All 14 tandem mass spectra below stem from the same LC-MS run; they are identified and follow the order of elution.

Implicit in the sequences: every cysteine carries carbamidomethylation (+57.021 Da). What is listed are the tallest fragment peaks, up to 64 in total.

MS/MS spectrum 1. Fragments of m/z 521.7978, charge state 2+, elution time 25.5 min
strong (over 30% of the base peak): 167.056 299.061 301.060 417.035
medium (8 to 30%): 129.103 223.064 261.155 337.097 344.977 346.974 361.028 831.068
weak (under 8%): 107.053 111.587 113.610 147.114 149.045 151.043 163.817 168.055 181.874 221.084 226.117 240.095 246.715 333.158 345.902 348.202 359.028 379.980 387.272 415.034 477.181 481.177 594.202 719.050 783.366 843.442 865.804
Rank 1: KAVPDASLNK, probability 90%
Modified residues: none | Precursor mass error: -0.8 ppm
Ions assigned: 147.114 [y1], 261.155 [y2], 843.442 [y8], 129.103 [y1-H2O]

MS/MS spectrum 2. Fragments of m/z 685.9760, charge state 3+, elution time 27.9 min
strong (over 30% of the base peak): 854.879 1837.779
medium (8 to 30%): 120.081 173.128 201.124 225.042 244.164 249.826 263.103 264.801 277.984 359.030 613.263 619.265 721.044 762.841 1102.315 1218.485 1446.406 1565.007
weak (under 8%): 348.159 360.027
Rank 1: SIM(ox)PSSSSSGSGASNDKESPK, probability 90%
Modified residues: oxidation on M3 | Precursor mass error: -0.0 ppm | Protein's organism: Drosophila melanogaster
Ions assigned: 244.164 [y2], 762.841 [y16²⁺], 854.879 [y18²⁺], 201.124 [b2], 348.159 [b3], 619.265 [b6], 1837.779 [y19-H2O], 173.128 [a2]

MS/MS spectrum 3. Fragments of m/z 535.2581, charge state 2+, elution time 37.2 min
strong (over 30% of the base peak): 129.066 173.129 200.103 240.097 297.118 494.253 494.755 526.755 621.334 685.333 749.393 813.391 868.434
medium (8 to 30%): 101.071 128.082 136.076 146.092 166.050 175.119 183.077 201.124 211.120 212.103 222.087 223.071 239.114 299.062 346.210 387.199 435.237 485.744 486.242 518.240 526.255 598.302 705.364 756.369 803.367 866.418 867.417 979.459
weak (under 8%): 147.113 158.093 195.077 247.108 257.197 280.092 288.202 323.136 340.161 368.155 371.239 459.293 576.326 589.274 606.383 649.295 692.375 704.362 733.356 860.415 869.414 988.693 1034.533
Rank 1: QQGASYM(ox)LR, probability 99%
Modified residues: oxidation on M7 | Precursor mass error: -0.5 ppm | Protein's organism: Drosophila melanogaster
Ions assigned: 175.119 [y1], 288.202 [y2], 435.237 [y3], 598.302 [y4], 685.333 [y5], 756.369 [y6], 813.391 [y7], 158.093 [y1-NH3], 371.239 [y3-CH4SO], 621.334 [y5-CH4SO], 692.375 [y6-CH4SO], 749.393 [y7-CH4SO], 239.114 [b2-H2O], 240.097 [b2-NH3], 297.118 [b3-NH3], 368.155 [b4-NH3], 101.071 [a1], 526.255 [precursor-H2O²⁺], 136.076 [immonium Y]

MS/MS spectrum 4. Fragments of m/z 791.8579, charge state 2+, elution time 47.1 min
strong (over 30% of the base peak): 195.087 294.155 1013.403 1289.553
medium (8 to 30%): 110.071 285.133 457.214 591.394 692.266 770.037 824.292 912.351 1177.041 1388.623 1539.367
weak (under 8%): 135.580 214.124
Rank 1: GHVYLTGECNYGGR, probability 90%
Modified residues: only the fixed ones | Precursor mass error: +1.2 ppm | Protein's organism: Drosophila melanogaster
Ions assigned: 912.351 [y8], 1013.403 [y9], 1289.553 [y11], 1388.623 [y12], 195.087 [b2], 294.155 [b3], 457.214 [b4], 110.071 [immonium H]

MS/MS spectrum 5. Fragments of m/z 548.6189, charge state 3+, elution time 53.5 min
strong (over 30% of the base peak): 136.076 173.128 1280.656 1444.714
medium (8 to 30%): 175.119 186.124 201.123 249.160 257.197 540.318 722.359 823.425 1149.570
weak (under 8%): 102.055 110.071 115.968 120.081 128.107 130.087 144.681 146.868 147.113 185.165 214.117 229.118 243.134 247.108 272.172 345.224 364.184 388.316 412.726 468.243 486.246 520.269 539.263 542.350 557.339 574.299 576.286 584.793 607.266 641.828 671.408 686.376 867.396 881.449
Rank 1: SIYLESQHETALPR, probability 90%
Modified residues: none | Precursor mass error: +2.1 ppm | Protein's organism: Drosophila melanogaster
Ions assigned: 175.119 [y1], 272.172 [y2], 557.339 [y5], 686.376 [y6], 1280.656 [y11], 722.359 [y12²⁺], 201.123 [b2], 364.184 [b3], 540.318 [y5-NH3], 1149.570 [y10-H2O], 173.128 [a2], 243.134 [int LE], 102.055 [immonium E], 110.071 [immonium H], 136.076 [immonium Y]

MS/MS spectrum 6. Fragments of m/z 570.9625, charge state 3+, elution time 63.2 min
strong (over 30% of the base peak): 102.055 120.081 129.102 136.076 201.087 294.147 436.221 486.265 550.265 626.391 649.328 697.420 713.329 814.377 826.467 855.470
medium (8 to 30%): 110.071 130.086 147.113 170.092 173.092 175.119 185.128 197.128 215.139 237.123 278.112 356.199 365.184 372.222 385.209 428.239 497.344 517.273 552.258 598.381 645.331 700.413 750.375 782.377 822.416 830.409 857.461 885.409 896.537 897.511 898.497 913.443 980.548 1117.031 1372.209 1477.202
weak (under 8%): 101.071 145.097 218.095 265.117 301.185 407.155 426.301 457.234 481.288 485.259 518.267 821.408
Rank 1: KLALAEAEATYNAAM(ox)K, probability 99%
Modified residues: oxidation on M15 | Precursor mass error: -0.1 ppm | Protein's organism: Drosophila melanogaster
Ions assigned: 147.113 [y1], 294.147 [y2], 365.184 [y3], 436.221 [y4], 550.265 [y5], 713.329 [y6], 814.377 [y7], 885.409 [y8], 426.301 [b4], 497.344 [b5], 626.391 [b6], 697.420 [b7], 826.467 [b8], 897.511 [b9], 129.102 [y1-H2O], 130.086 [y1-NH3], 301.185 [y3-CH4SO], 372.222 [y4-CH4SO], 486.265 [y5-CH4SO], 649.328 [y6-CH4SO], 750.375 [y7-CH4SO], 980.548 [b10-H2O], 145.097 [int AT-CO], 173.092 [int AT], 185.128 [int LA], 201.087 [int AE], 237.123 [int TY-CO], 265.117 [int TY], 278.112 [int YN], 385.209 [int ALAE], 102.055 [immonium E], 136.076 [immonium Y]

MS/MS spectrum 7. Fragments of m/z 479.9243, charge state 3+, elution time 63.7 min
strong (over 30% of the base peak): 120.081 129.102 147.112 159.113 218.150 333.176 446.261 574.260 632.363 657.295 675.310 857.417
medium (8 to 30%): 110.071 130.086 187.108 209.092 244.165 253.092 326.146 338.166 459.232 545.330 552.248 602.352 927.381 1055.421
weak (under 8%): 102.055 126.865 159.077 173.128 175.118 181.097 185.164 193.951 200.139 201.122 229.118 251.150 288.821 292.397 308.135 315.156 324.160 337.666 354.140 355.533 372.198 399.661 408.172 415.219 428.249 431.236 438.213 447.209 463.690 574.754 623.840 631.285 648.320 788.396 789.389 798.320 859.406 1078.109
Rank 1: EPIHDTLSVLDAK, probability 99%
Modified residues: none | Precursor mass error: -0.0 ppm | Protein's organism: Drosophila melanogaster
Ions assigned: 147.112 [y1], 218.150 [y2], 333.176 [y3], 446.261 [y4], 545.330 [y5], 632.363 [y6], 129.102 [y1-H2O], 130.086 [y1-NH3], 200.139 [y2-H2O], 201.122 [y2-NH3], 428.249 [y4-H2O], 209.092 [b2-H2O], 459.232 [b4-H2O], 574.260 [b5-H2O], 675.310 [b6-H2O], 788.396 [b7-H2O], 438.213 [b8-H2O²⁺], 102.055 [a1], 159.113 [int SV-CO], 187.108 [int SV], 229.118 [int LD], 251.150 [int IH], 253.092 [int HD], 354.140 [int HDT], 415.219 [int SVLD], 110.071 [immonium H]

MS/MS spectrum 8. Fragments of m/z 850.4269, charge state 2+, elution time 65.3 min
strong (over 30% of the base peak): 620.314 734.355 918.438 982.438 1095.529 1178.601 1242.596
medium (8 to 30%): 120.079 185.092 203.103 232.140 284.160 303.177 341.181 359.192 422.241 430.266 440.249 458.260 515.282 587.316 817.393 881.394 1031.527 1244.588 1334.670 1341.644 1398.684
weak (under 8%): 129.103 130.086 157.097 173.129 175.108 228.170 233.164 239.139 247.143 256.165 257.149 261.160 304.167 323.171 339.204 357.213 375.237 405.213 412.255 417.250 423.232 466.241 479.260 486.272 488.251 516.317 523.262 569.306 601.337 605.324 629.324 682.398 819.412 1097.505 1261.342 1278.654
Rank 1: TTVGVFITM(ox)NPGYAGR, probability 99%
Modified residues: oxidation on M9 | Precursor mass error: -0.4 ppm | Protein's organism: Drosophila melanogaster
Ions assigned: 232.140 [y2], 303.177 [y3], 466.241 [y4], 523.262 [y5], 620.314 [y6], 734.355 [y7], 881.394 [y8], 982.438 [y9], 1095.529 [y10], 1242.596 [y11], 1398.684 [y13], 203.103 [b2], 359.192 [b4], 458.260 [b5], 605.324 [b6], 817.393 [y8-CH4SO], 918.438 [y9-CH4SO], 1031.527 [y10-CH4SO], 1178.601 [y11-CH4SO], 185.092 [b2-H2O], 284.160 [b3-H2O], 341.181 [b4-H2O], 440.249 [b5-H2O], 587.316 [b6-H2O], 175.108 [a2], 430.266 [a5], 129.103 [int VG-CO], 157.097 [int VG], 233.164 [int FI-CO], 247.143 [int VF], 256.165 [int VGV], 261.160 [int FI], 304.167 [int GVF], 357.213 [int TVGV], 417.250 [int GVFI], 120.079 [immonium F]

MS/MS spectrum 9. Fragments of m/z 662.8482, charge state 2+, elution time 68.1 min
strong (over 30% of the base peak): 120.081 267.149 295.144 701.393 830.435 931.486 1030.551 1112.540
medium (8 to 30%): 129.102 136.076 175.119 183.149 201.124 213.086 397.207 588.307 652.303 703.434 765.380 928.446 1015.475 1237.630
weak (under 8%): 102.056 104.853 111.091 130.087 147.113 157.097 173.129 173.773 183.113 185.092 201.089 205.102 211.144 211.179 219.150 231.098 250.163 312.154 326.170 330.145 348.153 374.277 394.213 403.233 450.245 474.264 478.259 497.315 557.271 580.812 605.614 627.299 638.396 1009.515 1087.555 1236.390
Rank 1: FFVTEINAVER, probability 99%
Modified residues: none | Precursor mass error: -0.3 ppm | Protein's organism: Drosophila melanogaster
Ions assigned: 175.119 [y1], 403.233 [y3], 474.264 [y4], 588.307 [y5], 701.393 [y6], 830.435 [y7], 931.486 [y8], 1030.551 [y9], 295.144 [b2], 394.213 [b3], 267.149 [a2], 173.129 [int VT-CO], 183.113 [int VT-H2O], 201.124 [int VT], 213.086 [int TE-H2O], 231.098 [int TE], 102.056 [immonium E], 120.081 [immonium F]

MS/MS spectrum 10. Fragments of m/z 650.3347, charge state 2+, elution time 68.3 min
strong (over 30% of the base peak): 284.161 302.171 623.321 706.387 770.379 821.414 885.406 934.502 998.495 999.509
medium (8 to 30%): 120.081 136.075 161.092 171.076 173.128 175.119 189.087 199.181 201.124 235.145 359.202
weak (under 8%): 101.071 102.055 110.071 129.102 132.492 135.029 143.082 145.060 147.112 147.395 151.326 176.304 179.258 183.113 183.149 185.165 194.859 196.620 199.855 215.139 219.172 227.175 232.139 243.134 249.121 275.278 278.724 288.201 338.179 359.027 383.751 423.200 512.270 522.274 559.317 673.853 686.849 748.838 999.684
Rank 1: TSIIDFTVTM(ox)R, probability 99%
Modified residues: oxidation on M10 | Precursor mass error: +0.6 ppm
Ions assigned: 175.119 [y1], 423.200 [y3], 522.274 [y4], 623.321 [y5], 770.379 [y6], 885.406 [y7], 998.495 [y8], 189.087 [b2], 302.171 [b3], 359.202 [y3-CH4SO], 559.317 [y5-CH4SO], 706.387 [y6-CH4SO], 821.414 [y7-CH4SO], 934.502 [y8-CH4SO], 171.076 [b2-H2O], 284.161 [b3-H2O], 512.270 [b5-H2O], 161.092 [a2], 173.128 [int SI-CO], 183.113 [int SI-H2O], 199.181 [int II-CO], 201.124 [int SI], 227.175 [int II], 249.121 [int FT], 120.081 [immonium F]

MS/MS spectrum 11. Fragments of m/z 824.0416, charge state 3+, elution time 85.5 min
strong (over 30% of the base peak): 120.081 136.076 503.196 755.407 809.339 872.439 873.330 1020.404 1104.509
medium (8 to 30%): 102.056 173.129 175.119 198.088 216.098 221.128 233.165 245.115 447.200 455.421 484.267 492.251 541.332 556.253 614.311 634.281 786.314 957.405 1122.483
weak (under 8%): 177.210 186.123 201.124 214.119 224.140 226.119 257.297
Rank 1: FLNHFNVYSINTFSDDSM(ox)FR, probability 90%
Modified residues: oxidation on M18 | Precursor mass error: -1.2 ppm | Protein's organism: Drosophila melanogaster
Ions assigned: 175.119 [y1], 556.253 [y4], 786.314 [y6], 873.330 [y7], 1020.404 [y8], 872.439 [b7], 809.339 [y7-CH4SO], 1104.509 [b9-H2O], 233.165 [a2], 173.129 [int SI-CO], 186.123 [int NV-CO], 198.088 [int NT-H2O], 201.124 [int SI], 214.119 [int NV], 216.098 [int NT], 120.081 [immonium F], 136.076 [immonium Y]

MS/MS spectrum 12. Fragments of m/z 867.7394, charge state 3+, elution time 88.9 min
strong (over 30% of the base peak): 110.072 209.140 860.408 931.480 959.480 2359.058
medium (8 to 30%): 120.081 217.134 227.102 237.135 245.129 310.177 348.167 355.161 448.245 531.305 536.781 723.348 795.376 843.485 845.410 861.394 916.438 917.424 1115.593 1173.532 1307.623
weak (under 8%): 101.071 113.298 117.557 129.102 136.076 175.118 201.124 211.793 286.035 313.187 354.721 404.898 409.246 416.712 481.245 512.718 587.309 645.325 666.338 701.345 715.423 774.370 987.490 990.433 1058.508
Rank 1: HVEPLM(ox)HVIVDDFEEEIM(ox)CVK, probability 90%
Modified residues: oxidation on M6 and oxidation on M18 | Precursor mass error: +0.1 ppm | Protein's organism: Drosophila melanogaster
Ions assigned: 666.338 [y5], 795.376 [y6], 237.135 [b2], 723.348 [b6], 860.408 [b7], 959.480 [b8], 536.781 [b9²⁺], 701.345 [b12²⁺], 129.102 [y1-H2O], 348.167 [b3-H2O], 209.140 [a2], 931.480 [a8], 227.102 [int EP], 110.072 [immonium H], 120.081 [immonium F]

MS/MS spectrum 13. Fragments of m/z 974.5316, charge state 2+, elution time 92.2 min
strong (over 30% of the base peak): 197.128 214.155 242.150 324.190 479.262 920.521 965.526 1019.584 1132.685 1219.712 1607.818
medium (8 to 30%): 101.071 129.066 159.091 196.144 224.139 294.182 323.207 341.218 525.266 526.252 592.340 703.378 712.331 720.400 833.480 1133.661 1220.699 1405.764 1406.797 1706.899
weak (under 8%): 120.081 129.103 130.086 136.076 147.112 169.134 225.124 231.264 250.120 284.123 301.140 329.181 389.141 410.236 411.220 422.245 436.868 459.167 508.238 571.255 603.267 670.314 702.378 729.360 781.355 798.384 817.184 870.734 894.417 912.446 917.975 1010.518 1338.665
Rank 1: QIVSDWSLVSLQLGQFK, probability 99%
Modified residues: none | Precursor mass error: +1.1 ppm | Protein's organism: Drosophila melanogaster
Ions assigned: 147.112 [y1], 294.182 [y2], 422.245 [y3], 479.262 [y4], 592.340 [y5], 720.400 [y6], 833.480 [y7], 920.521 [y8], 1019.584 [y9], 1132.685 [y10], 1219.712 [y11], 1405.764 [y12], 1607.818 [y14], 1706.899 [y15], 242.150 [b2], 341.218 [b3], 729.360 [b6], 129.103 [y1-H2O], 130.086 [y1-NH3], 703.378 [y6-NH3], 224.139 [b2-H2O], 225.124 [b2-NH3], 323.207 [b3-H2O], 324.190 [b3-NH3], 410.236 [b4-H2O], 411.220 [b4-NH3], 525.266 [b5-H2O], 526.252 [b5-NH3], 712.331 [b6-NH3], 798.384 [b7-H2O], 912.446 [b8-NH3], 1010.518 [b9-H2O], 101.071 [a1], 214.155 [a2], 965.526 [precursor-H2O²⁺], 329.181 [int SLQ], 120.081 [immonium F], 159.091 [immonium W]

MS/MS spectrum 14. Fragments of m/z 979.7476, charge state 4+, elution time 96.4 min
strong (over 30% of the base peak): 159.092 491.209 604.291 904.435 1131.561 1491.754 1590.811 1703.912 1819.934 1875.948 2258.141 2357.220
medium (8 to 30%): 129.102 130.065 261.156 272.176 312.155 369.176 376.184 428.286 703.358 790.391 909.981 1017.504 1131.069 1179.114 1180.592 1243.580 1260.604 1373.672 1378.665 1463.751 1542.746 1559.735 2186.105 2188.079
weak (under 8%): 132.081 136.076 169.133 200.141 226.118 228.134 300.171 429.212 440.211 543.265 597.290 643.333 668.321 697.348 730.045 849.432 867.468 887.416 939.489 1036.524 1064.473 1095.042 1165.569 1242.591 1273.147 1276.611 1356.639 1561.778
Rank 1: SLKVPQHQNCWIVLDGPVDAVWIENLNSVLDDNK, probability 99%
Modified residues: only the fixed ones | Precursor mass error: -0.3 ppm | Protein's organism: Drosophila melanogaster
Ions assigned: 261.156 [y2], 376.184 [y3], 491.209 [y4], 604.291 [y5], 703.358 [y6], 790.391 [y7], 904.435 [y8], 1017.504 [y9], 1131.561 [y10], 1260.604 [y11], 1373.672 [y12], 428.286 [b4], 1378.665 [b11], 1491.754 [b12], 1590.811 [b13], 1703.912 [b14], 909.981 [b15²⁺], 1875.948 [b16], 1036.524 [b18²⁺], 2258.141 [b20], 2357.220 [b21], 1179.114 [b21²⁺], 129.102 [y1-H2O], 887.416 [y8-NH3], 1242.591 [y11-H2O], 1243.580 [y11-NH3], 1356.639 [y12-NH3], 1542.746 [y13-NH3], 1463.751 [a12], 200.141 [int NL-CO], 226.118 [int PQ], 228.134 [int NL], 272.176 [int WI-CO], 300.171 [int WI], 312.155 [int PVD], 369.176 [int DGPV], 429.212 [int WIE], 159.092 [immonium W]

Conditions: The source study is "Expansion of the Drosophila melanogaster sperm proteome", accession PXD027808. Sample organism: Drosophila melanogaster. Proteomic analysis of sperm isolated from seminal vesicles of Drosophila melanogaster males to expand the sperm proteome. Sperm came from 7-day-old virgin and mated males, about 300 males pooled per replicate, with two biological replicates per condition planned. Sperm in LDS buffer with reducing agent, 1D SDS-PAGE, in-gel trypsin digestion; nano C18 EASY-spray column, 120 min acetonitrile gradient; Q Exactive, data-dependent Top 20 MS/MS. Experimental condition: strain: w1118; material: sperm from seminal vesicles; time: 7 days old; medium: cornmeal medium. Proteins were cut into peptides with trypsin. Data acquired on Q Exactive.